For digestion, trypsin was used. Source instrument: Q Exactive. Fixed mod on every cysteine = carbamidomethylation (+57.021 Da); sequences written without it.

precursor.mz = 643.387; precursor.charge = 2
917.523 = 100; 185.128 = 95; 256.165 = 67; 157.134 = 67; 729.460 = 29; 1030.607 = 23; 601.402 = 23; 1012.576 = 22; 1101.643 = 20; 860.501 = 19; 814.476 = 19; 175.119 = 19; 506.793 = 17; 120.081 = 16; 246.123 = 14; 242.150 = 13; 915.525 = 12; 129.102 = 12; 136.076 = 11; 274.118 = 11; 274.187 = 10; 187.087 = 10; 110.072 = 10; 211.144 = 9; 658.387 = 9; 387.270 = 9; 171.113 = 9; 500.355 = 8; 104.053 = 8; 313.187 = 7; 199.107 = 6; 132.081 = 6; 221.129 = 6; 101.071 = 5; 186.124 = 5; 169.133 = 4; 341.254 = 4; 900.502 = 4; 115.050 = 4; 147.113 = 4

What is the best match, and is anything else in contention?
ALALGMQTLIVR
Confidence in the match: secure

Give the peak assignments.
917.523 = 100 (y8+); 185.128 = 95 (b2+); 256.165 = 67 (b3+); 157.134 = 67 (a2+); 729.460 = 29 (y6+); 1030.607 = 23 (y9+); 601.402 = 23 (y5+); 1012.576 = 22 (b10+); 1101.643 = 20 (y10+); 860.501 = 19 (y7+); 814.476 = 19 (?); 175.119 = 19 (y1+); 506.793 = 17 (?); 120.081 = 16 (?); 246.123 = 14 (?); 242.150 = 13 (int ALG); 915.525 = 12 (?); 129.102 = 12 (?); 136.076 = 11 (?); 274.118 = 11 (?); 274.187 = 10 (y2+); 187.087 = 10 (?); 110.072 = 10 (?); 211.144 = 9 (?); 658.387 = 9 (?); 387.270 = 9 (y3+); 171.113 = 9 (int LG); 500.355 = 8 (y4+); 104.053 = 8 (imm(M)); 313.187 = 7 (?); 199.107 = 6 (?); 132.081 = 6 (?); 221.129 = 6 (?); 101.071 = 5 (imm(Q)); 186.124 = 5 (?); 169.133 = 4 (?); 341.254 = 4 (?); 900.502 = 4 (y8-NH3+); 115.050 = 4 (?); 147.113 = 4 (?)

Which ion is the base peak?
At m/z 917.523: y8+, corresponding to the last 8 residues (GMQTLIVR), charge 1+.

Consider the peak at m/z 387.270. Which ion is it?
m/z 387.270, ion y3+, the last 3 residues (IVR), charge 1+.